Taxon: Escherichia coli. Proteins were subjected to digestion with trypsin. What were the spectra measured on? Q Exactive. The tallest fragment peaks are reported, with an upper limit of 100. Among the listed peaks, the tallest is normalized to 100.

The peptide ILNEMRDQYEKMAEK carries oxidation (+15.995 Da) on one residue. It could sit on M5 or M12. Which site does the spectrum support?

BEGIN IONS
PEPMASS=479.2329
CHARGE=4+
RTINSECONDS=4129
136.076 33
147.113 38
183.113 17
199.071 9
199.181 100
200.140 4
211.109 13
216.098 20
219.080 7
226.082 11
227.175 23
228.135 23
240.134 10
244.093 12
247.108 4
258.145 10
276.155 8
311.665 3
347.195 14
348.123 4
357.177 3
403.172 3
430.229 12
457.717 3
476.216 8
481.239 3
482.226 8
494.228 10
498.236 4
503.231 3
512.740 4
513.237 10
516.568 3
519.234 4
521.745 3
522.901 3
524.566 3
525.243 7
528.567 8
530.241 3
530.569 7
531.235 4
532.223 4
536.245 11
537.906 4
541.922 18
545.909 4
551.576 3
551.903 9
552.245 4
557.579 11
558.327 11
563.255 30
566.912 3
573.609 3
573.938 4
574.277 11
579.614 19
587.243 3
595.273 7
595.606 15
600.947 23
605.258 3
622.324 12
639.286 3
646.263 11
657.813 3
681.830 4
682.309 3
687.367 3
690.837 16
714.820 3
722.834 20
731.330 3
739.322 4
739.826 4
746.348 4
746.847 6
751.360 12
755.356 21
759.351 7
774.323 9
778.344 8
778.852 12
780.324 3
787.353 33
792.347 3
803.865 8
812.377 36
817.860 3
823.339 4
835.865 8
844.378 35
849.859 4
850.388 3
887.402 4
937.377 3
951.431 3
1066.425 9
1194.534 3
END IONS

Ion(s) y4 at 494.228, y5 at 622.324 and y6 at 751.360: match for M12, no match for M5. The modification is placed on M12, which gives ILNEMRDQYEKM[+15.9949]AEK.

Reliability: confident
Peaks accounted for:
ion	m/z
immonium Y	136.076
y1	147.113
a2	199.181
internal-LN-CO	200.140
internal-NE-CO	216.098
internal-M[+15.9949]A	219.080
internal-NE-H2O	226.082
b2	227.175
internal-LN	228.135
internal-NE	244.093
y2-H2O	258.145
y2	276.155
y5++	311.665
y3	347.195
internal-M[+15.9949]AE	348.123
internal-LNE	357.177
y4-CH4SO	430.229
y7++	457.717
y4-H2O	476.216
y11+++	482.226
y4	494.228
y8-H2O++	512.740
y8-NH3++	513.237
y8++	521.745
y12+++	525.243
internal-NEMR	531.235
y5-CH4SO	558.327
y13+++	563.255
y14+++	600.947
y5	622.324
y6-CH4SO	687.367
y11-CH4SO++	690.837
y11++	722.834
y6	751.360
y12-CH4SO++	755.356
y12-H2O++	778.344
y12-NH3++	778.852
y12++	787.353
y13-CH4SO++	812.377
y13-NH3++	835.865
y13++	844.378